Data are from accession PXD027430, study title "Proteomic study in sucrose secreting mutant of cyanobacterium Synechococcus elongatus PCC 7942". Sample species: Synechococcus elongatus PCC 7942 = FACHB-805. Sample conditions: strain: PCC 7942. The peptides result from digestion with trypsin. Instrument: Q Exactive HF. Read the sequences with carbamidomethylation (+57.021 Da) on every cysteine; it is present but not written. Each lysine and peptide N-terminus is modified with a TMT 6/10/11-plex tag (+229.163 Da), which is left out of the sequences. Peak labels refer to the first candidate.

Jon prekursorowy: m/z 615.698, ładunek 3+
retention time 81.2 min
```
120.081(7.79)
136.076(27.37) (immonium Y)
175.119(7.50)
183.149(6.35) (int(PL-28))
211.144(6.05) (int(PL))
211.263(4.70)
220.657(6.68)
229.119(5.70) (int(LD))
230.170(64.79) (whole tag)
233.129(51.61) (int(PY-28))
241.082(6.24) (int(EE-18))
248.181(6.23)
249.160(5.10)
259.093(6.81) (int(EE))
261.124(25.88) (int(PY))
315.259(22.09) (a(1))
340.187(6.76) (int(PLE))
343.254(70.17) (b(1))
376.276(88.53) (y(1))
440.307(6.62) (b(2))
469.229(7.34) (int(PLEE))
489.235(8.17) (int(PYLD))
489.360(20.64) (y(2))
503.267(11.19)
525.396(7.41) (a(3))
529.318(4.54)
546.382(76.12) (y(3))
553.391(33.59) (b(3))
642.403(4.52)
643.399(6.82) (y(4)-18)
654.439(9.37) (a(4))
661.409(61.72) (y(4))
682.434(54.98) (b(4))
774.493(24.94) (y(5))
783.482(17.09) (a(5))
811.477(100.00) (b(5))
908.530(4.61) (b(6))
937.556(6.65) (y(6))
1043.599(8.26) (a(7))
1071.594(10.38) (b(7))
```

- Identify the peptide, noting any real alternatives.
  LPLEEPYLDGLK
Reliability: 99%
Runners-up: none in contention

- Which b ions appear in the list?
  b1, b2, b3, b4, b5, b6 and b7.

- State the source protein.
  Probable cytosol aminopeptidase (pepA, O06865), residues 407 to 418; the same sequence is also encoded elsewhere (other genes: 1).

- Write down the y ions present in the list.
  y1, y2, y3, y4, y5 and y6.